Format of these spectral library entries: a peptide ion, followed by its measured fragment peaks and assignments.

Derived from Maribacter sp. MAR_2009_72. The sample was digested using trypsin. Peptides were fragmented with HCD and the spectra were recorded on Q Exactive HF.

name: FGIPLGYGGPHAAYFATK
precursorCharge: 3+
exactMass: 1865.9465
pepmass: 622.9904
mass: [129.102,130.086,136.076,147.113,159.092,169.134,173.128,175.120,177.103,183.149,185.165,193.098,199.180,200.139,201.123,205.097,211.144,230.150,233.165,245.187,248.161,261.158,268.165,272.172,319.197,363.712,372.229,403.237,427.741,461.230,466.270,517.265,541.335,542.765,560.283,612.380,629.333,641.817,642.320,670.324,700.369,726.866,745.419,766.385,771.401,775.393,819.404,837.440,850.424,854.473,872.399,908.463,921.456,984.518,1001.542,1005.516,1021.456,1062.528,1084.515,1092.495,1119.557,1231.579,1302.629,1339.648]
rel_int: [58,23,58,34,11,9,9,18,12,84,11,9,12,12,14,47,30,8,9,13,40,9,26,12,17,9,12,16,16,9,15,29,21,8,21,13,11,12,13,100,16,43,9,11,23,71,8,10,12,61,12,8,12,10,52,16,8,11,8,11,29,10,12,17]
ion: ["y1-H2O","y1-NH3","Imm-Y","y1",null,null,null,null,"a2","int(IP-CO)",null,null,null,null,null,"b2","int(IP)","y2-H2O",null,null,"y2",null,"int(GIP)",null,"y3",null,null,null,null,null,"y4","y15 3+",null,null,"y11 2+",null,"y5","y12 2+","y12 2+ M+1","y13 2+","y6","y14 2+",null,"y15-H2O 2+","y7","y15 2+",null,null,null,null,null,"y8",null,null,null,"y9",null,"y10",null,null,"y11",null,null,"y13"]
Probability correct: 0.99

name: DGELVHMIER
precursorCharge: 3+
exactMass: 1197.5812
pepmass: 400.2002
mass: [84.045,84.081,85.040,86.097,88.040,101.108,102.055,110.072,120.081,127.051,129.102,130.086,136.076,143.118,145.061,147.113,157.097,171.113,173.056,173.092,175.119,183.149,185.165,187.071,197.129,199.181,201.123,213.160,213.378,215.139,228.135,229.119,237.134,243.134,249.160,260.198,294.182,304.163,328.187,340.176,343.176,359.229,392.710,416.741,417.244,449.250,458.262,466.276,474.303,504.769,521.308,522.312,548.286,571.354,587.358,588.353,604.364,635.394,663.275,685.348,699.335,717.444,784.409,832.477]
rel_int: [10,37,4,100,15,4,13,21,36,5,70,16,51,8,9,31,6,4,5,4,11,8,27,4,4,4,11,7,4,9,5,5,6,4,15,6,7,4,6,4,40,5,10,5,8,6,5,6,6,6,9,15,24,3,5,4,4,11,4,15,4,5,4,13]
ion: ["Imm-E-H2O",null,null,"Imm-L/I","a1",null,"Imm-E","Imm-H",null,null,null,null,null,null,"a2",null,null,null,"b2",null,"y1",null,null,null,null,null,null,null,null,null,null,null,null,null,null,null,null,"y2",null,null,"y5 2+",null,"y6 2+",null,"y3","y7 2+",null,null,null,"y8-H2O 2+",null,null,"y4",null,null,null,null,null,null,"y5",null,null,"y6",null]
Probability correct: 0.99

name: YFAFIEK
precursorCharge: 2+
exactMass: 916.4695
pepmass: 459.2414
mass: [69.070,70.066,72.081,74.060,84.045,84.081,86.097,87.056,91.055,102.055,104.053,110.071,116.071,119.049,120.081,129.102,130.087,136.076,143.117,147.113,155.081,173.091,173.129,175.119,183.077,185.164,187.144,188.070,191.118,197.129,199.180,201.086,201.124,215.139,217.137,219.112,229.119,233.165,240.135,243.133,258.145,268.166,276.156,278.153,283.145,296.197,304.093,311.139,322.187,328.226,332.197,366.182,379.195,382.172,389.240,391.235,397.206,504.321,536.309,605.369,607.345,608.341,718.456,754.412]
rel_int: [4,15,16,5,5,16,92,4,3,4,3,4,4,4,48,23,8,100,3,18,3,3,11,3,3,5,4,4,3,3,5,2,3,6,3,8,3,4,4,3,12,2,11,6,36,2,4,4,5,3,5,5,2,2,10,6,3,6,7,13,21,5,3,5]
ion: [null,null,null,null,"Imm-E-H2O","Imm-K-NH3","Imm-L/I",null,null,"Imm-E",null,null,null,null,"Imm-F","y1-H2O","y1-NH3","Imm-Y",null,"y1",null,null,null,null,null,null,null,null,"int(FA-CO)",null,null,null,null,"int(IE-CO)",null,"int(FA)",null,null,null,"int(IE)","y2-H2O",null,"y2",null,"a2",null,null,"b2",null,null,"int(AFI)","int(FAF)",null,"b3","y3",null,null,null,"y4",null,"y5",null,null,"y6"]
Probability correct: 0.99

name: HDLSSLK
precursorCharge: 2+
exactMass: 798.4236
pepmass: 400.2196
mass: [60.045,70.066,72.081,73.016,74.061,84.081,86.097,101.108,102.092,105.813,110.072,120.081,129.102,130.086,131.118,136.076,141.102,147.113,169.097,175.119,181.109,183.149,186.124,186.975,196.388,197.129,207.113,213.363,213.384,225.097,234.145,235.107,253.093,255.146,260.197,283.140,301.151,304.109,347.227,348.168,366.178,372.224,382.210,385.170,397.208,434.258,453.212,494.262,504.222,522.230,523.249,540.245,547.348,565.299,662.370]
rel_int: [5,15,8,4,10,100,62,5,4,4,90,7,65,41,5,50,5,56,5,6,5,7,5,5,5,5,51,7,12,5,12,18,28,17,6,14,19,6,5,7,9,41,9,6,7,5,5,18,10,13,5,10,6,15,11]
ion: ["Imm-S",null,null,null,null,"Imm-K-NH3","Imm-L/I","Imm-K",null,null,"Imm-H",null,"y1-H2O","y1-NH3",null,null,null,"y1",null,null,null,null,null,null,null,null,null,null,null,"a2",null,null,"b2",null,"y2",null,null,null,"y3","b3-H2O","b3",null,null,null,null,"y4","b4",null,null,"b5-H2O",null,"b5","y5",null,"y6"]
Probability correct: 0.99

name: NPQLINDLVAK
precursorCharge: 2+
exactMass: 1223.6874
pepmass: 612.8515
mass: [86.097,101.071,102.055,104.053,110.071,120.081,129.102,130.086,136.076,147.113,159.076,173.128,184.108,195.076,197.128,199.181,200.139,201.124,212.102,213.372,217.136,218.150,226.119,227.175,260.197,264.099,305.124,306.108,317.218,322.150,323.134,339.203,340.161,343.162,349.187,430.304,436.218,442.227,453.246,456.246,462.273,471.190,498.301,545.330,547.318,555.829,567.276,567.385,587.309,595.824,604.320,659.373,681.355,754.432,772.458,821.439,823.372,860.408,885.540,926.526,996.572,997.472,1013.595,1023.500]
rel_int: [100,32,19,9,21,43,61,26,34,52,9,9,13,15,7,24,10,7,15,8,15,44,30,10,9,8,9,28,13,7,33,13,29,16,9,17,13,10,9,10,7,9,13,10,8,35,8,12,10,17,7,39,7,10,64,7,15,8,71,7,10,7,10,7]
ion: ["Imm-L/I","Imm-Q",null,null,null,null,"y1-H2O","y1-NH3",null,"y1",null,null,"a2","b2-NH3",null,"int(LI-CO)","y2-H2O","y2-NH3","b2",null,null,"y2","int(PQ)","int(LI)",null,null,null,null,"y3","b3-H2O","b3-NH3","int(PQL)","b3","int(IND)",null,"y4","b4-NH3","int(NDLV)","b4","int(LIND)",null,null,"y9-H2O 2+","y5","y10-NH3 2+","y10 2+",null,null,null,null,null,"y6","int(PQLIND)",null,"y7",null,null,null,"y8",null,"y9-NH3",null,"y9",null]
Probability correct: 0.99

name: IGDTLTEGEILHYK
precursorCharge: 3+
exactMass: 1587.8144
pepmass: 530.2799
mass: [110.072,120.081,129.102,130.086,136.075,143.118,147.113,155.081,169.133,171.113,175.119,183.149,185.165,187.144,197.128,199.108,201.123,203.102,211.144,215.139,217.082,229.118,231.097,251.150,256.093,260.198,274.103,286.139,301.128,310.176,312.192,319.139,331.234,341.183,358.160,369.175,387.186,388.254,390.177,447.234,479.789,489.245,535.328,545.281,550.294,560.320,585.304,602.344,603.355,649.366,673.403,701.421,702.423,713.360,738.359,748.434,830.452,831.461,859.467,861.518,958.570,970.493,988.511,1089.556]
rel_int: [15,14,33,18,13,10,29,8,6,56,7,46,11,20,8,33,53,6,23,12,6,13,6,6,12,8,31,6,7,17,20,6,6,8,5,11,11,9,8,27,62,6,12,6,6,21,7,15,11,44,17,5,9,6,7,100,6,17,34,69,13,8,27,41]
ion: ["Imm-H",null,"y1-H2O","y1-NH3","Imm-Y","a2","y1",null,null,"b2",null,null,null,null,null,null,null,null,null,null,null,null,null,null,"int(GDT-H2O)",null,"int(GDT)","b3",null,"y2",null,null,null,null,null,"b4-H2O","b4",null,null,"y3",null,null,null,"y9 2+",null,"y4",null,null,null,null,"y5",null,null,null,null,null,null,null,"y7",null,null,"y8-H2O","y8","y9"]
Probability correct: 0.99